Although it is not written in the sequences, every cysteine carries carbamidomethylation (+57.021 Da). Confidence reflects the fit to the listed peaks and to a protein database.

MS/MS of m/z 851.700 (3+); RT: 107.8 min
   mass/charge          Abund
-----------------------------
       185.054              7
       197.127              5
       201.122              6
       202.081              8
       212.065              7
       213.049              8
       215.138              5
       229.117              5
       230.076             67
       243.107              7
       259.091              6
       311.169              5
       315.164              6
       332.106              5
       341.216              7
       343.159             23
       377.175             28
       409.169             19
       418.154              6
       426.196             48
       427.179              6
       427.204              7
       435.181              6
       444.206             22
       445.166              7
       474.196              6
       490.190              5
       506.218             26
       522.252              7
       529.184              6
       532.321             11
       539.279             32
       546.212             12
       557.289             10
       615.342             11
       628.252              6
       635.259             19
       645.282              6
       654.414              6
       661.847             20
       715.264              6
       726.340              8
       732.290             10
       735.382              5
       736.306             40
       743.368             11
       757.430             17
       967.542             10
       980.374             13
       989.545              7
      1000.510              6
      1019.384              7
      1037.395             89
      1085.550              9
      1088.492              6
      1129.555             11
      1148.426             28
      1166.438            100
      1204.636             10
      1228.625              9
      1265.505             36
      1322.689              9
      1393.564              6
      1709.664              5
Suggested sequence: DNLTLWTSDNQVEGEDTEESRD
Confidence in the match: 0.99
PTMs: none; Monoisotopic mass: 2552.0787 Da; Bonds covered: 15 of 21; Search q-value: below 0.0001; Protein: Tyrosine 3-monooxygenase/tryptophan 5-monooxygenase activation protein, beta polypeptide like (LOC115567184, A0A671V5M6); Taxon: Sparus aurata; Precursor neutral mass: 2552.078 Da; Residues whose order the peaks leave open: D1-N2, S8-N10, E15-D16, S20-D22
Identified fragments:
  197.127 internal LT-H2O
  201.122 internal VE-CO
  202.081 a2
  212.065 b2-H2O
  213.049 b2-NH3
  215.138 internal LT
  229.117 internal VE
  230.076 b2
  243.107 internal NQ
  259.091 internal EE
  315.164 a3
  343.159 b3
  377.175 y3
  418.154 internal TSDN
  426.196 b4-H2O
  427.179 b4-NH3
  444.206 b4
  445.166 internal SDNQ
  490.190 internal WTSD
  506.218 y4
  539.279 b5-H2O
  557.289 b5
  635.259 y5
  726.340 b6-NH3
  736.306 y6
  743.368 b6
  980.374 y8
  1019.384 y9-H2O
  1037.395 y9
  1148.426 y10-H2O
  1166.438 y10
  1265.505 y11
  1393.564 y12
  1709.664 y15

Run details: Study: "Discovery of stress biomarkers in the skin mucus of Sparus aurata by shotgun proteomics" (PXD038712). The sample was taken from Sparus aurata. Sample conditions: material: skin mucus; treatment: hypoxia. Peptides were produced with trypsin as the protease. MS instrument: Q Exactive.